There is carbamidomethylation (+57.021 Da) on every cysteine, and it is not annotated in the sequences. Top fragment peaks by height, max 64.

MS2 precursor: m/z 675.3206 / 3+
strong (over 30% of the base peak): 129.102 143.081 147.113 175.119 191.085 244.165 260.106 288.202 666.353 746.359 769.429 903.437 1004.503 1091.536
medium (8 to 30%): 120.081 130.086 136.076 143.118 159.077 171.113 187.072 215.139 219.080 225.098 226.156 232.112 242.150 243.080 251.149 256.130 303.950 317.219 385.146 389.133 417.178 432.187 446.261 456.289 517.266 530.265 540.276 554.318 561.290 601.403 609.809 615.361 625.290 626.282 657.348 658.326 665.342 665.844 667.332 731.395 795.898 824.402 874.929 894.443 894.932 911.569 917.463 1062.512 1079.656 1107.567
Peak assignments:
  175.119 y1 +R
  609.809 y10^2
  746.359 y13^2 +SAD
  795.898 y14^2 +V
  824.402 y15^2 +G
  874.929 y16^2 +T
  903.437 y17^2 +G
  219.080 b2 +SM
  658.326 y11-18^2
  894.932 y17-17^2
  191.085 a2
  120.081 F immonium
Ranked matches:
#1 SMGTGVSADFSGFQSHRPR	0.90
PTMs: none; Chemical formula: C85H130N28O28S; Monoisotopic mass: 2022.9330 Da; Precursor error: +3.4 ppm; Bond coverage: 7 of 18; Residues the ladder does not order: S1-M2, S7-D9, F10-P18

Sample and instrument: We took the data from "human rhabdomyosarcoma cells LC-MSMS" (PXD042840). The sample was sourced from Homo sapiens. Sample conditions: strain: RD cell line; EV-A71 strain H; material: cells; medium: DMEM with 2% FBS; treatment: EV-A71 infection + Pien Tze Huang; dose: 20 µg/mL Pien Tze Huang; MOI 0.01; time: 24 h. enzyme=trypsin. Setup: Q Exactive HF, HCD.